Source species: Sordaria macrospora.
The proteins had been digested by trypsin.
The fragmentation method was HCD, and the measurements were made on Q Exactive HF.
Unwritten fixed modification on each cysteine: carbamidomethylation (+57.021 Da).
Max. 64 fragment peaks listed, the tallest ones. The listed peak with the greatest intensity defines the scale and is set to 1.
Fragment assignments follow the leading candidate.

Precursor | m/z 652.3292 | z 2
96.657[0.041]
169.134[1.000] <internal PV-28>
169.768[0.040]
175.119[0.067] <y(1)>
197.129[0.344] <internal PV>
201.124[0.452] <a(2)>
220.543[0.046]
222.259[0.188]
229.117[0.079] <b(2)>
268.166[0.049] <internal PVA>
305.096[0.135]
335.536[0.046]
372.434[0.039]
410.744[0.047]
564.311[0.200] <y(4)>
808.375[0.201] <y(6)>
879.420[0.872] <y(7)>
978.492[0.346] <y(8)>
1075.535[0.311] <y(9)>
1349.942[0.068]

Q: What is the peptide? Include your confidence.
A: DIPVAEDLFER (high, 99%)

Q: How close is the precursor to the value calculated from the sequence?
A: The calculated m/z equals 652.3301; accordingly, the error equals -1.3 ppm.

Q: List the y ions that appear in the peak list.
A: y1, y4, y6, y7, y8 and y9.

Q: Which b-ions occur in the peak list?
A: b2.